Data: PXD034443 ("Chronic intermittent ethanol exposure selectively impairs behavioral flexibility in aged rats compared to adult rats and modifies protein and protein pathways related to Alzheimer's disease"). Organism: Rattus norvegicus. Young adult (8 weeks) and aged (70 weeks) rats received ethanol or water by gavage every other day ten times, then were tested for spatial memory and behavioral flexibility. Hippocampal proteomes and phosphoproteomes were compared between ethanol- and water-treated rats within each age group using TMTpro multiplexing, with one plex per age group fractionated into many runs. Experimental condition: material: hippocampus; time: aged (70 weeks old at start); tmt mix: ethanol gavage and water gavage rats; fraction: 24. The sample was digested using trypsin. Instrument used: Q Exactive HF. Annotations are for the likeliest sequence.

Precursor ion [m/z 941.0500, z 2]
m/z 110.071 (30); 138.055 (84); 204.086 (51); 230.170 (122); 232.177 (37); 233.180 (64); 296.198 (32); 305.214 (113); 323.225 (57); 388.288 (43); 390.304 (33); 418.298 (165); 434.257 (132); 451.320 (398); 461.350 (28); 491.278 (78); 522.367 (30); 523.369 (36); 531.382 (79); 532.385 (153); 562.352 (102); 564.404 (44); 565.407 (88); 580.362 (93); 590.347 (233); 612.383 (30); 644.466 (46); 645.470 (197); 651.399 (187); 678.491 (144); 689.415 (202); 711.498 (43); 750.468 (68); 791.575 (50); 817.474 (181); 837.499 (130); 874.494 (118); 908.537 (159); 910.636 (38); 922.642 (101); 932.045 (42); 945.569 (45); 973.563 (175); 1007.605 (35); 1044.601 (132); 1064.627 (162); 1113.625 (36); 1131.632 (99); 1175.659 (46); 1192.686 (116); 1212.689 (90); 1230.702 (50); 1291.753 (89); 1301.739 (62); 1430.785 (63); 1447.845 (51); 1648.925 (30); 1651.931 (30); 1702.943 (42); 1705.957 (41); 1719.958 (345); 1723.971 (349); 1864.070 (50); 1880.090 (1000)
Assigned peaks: 451.32 y1+, 590.35 b3+, 689.42 b4+, 651.40 y3+, 817.47 b5+, 973.56 b7+, 1064.63 y8+, 908.54 y6+, 434.26 b1+, 1044.60 b8+, 837.50 y5+, 874.49 b6+, 1192.69 y9+, 305.21 intact tag, 562.35 a3+, 1131.63 b9+, 580.36 y2+, 1212.69 b10-H2O+, 1291.75 y10+, 491.28 b2+, 750.47 y4+, 1430.79 b12+, 1301.74 b11+, 1447.85 y12+, 1230.70 b10+, 1175.66 y9-NH3+, 945.57 a7+, 932.05 p-H2O++, 1113.63 b9-H2O+, 1007.61 y7+
Ranked matches:
1. (+304.21)-EGVVQGVASVAEK(+304.21): confident
Modifications: a TMTpro tag on the N-terminus and a TMTpro tag on K13; Elemental formula: C70[13C]14H143N17[15N]4O26; Error: -0.5 ppm; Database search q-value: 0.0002; Source protein: Beta-synuclein (Sncb, Q63754); Location: 46-58; Protein's organism: Rattus norvegicus; Measured neutral mass: 1880.085 Da; Residues whose order the peaks leave open: none